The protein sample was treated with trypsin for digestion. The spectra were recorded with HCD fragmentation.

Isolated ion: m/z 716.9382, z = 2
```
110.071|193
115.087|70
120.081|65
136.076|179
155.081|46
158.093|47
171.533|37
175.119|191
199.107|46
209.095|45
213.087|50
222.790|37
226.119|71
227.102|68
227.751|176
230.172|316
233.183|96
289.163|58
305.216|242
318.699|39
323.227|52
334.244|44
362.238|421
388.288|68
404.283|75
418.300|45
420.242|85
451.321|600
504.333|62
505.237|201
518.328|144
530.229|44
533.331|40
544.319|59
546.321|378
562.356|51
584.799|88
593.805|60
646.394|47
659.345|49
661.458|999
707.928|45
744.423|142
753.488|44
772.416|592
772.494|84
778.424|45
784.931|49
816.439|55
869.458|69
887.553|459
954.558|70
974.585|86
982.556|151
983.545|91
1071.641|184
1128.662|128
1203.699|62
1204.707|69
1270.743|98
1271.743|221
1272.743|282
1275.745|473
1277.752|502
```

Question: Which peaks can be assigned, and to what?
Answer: 199.107: PE-CO internal | 227.102: PE internal | 305.216: cleaved tag | 334.244: a1 | 362.238: b1 | 451.321: y1 | 518.328: a3 | 546.321: b3 | 661.458: y3 | 707.928: p-H2O++ | 744.423: a5 | 772.416: b5 | 772.494: y4-H2O | 887.553: y5 | 954.558: a7 | 974.585: y6 | 982.556: b7 | 1071.641: y7

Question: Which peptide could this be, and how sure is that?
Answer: {"(tmtpro)-GPSPEPLK(tmtpro)": 0.99}

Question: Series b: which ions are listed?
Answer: b1, b3, b5 and b7.

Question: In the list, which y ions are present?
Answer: y1, y3, y5, y6 and y7.

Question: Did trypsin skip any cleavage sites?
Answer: None.

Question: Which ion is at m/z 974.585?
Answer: Peak m/z 974.585 -> y6: the last 6 residues (SPEPLK), charge 1+.